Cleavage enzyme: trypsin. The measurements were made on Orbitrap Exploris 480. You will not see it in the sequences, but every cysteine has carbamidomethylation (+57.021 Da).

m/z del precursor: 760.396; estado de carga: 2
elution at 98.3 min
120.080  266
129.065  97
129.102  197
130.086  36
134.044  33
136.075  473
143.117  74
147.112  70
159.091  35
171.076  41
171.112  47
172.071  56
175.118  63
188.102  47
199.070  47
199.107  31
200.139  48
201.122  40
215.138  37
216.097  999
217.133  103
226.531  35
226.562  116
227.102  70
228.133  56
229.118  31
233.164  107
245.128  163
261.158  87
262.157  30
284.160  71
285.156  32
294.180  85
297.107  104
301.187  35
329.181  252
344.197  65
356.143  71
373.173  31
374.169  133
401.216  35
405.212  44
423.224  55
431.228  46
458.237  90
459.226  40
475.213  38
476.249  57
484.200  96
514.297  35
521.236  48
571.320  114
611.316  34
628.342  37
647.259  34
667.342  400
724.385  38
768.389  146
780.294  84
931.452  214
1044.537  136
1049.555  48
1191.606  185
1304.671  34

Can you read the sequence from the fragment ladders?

The 2+ precursor ion, m/z 760.396, has neutral mass 1518.777 Da.

From a start of water plus a proton (19.018), the y ions read from the C-terminal end:
y1 147.112: +128.094 = K
y2 294.180: +147.068 = F
y3 423.224: +129.044 = E
y5 667.342: +244.118 = tentatively F + P, or L/I + M, order unknown
y6 768.389: +101.047 = T
y7 931.452: +163.063 = Y
y8 1044.537: +113.085 = L/I
y9 1191.606: +147.069 = F
Going from the last y ion to the whole peptide (MH+): 328.18 = a gap that this step does not resolve

b series from the N-terminal end, starting value H+ (1.007):
b2 216.097: +215.090 = tentatively N + T, or Q + S, order unknown
b3 329.181: +113.084 = L/I
b4 476.249: +147.068 = F

That gives {215.090}LFLYT{244.118}EFK; these steps do not settle the rest. L stands for leucine or isoleucine, which have the same mass.

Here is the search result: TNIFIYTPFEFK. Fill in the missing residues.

TN accounts for the 215.090 gap (calc. 215.091).
PF accounts for the 244.118 gap (calc. 244.121).
Its calculated mass is 1518.776 Da, and the precursor gives 1518.777.

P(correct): 0.99
Explained peaks: 120.08 = imm F, 129.10 = y1-H2O, 130.09 = y1-NH3, 136.08 = imm Y, 147.11 = y1, 171.11 = int. TP-CO, 188.10 = a2, 199.07 = b2-NH3, 199.11 = int. TP, 200.14 = int. NI-CO, 216.10 = b2, 217.13 = int. PF-CO, 228.13 = int. NI, 233.16 = int. IF-CO, 245.13 = int. PF, 261.16 = int. IF, 294.18 = y2, 301.19 = a3, 329.18 = b3, 374.17 = int. PFE, 405.21 = y3-H2O, 423.22 = y3, 458.24 = b4-H2O, 459.23 = b4-NH3, 475.21 = int. TPFE, 476.25 = b4, 521.24 = int. PFEF, 571.32 = b5-H2O, 667.34 = y5, 768.39 = y6, 931.45 = y7, 1044.54 = y8, 1191.61 = y9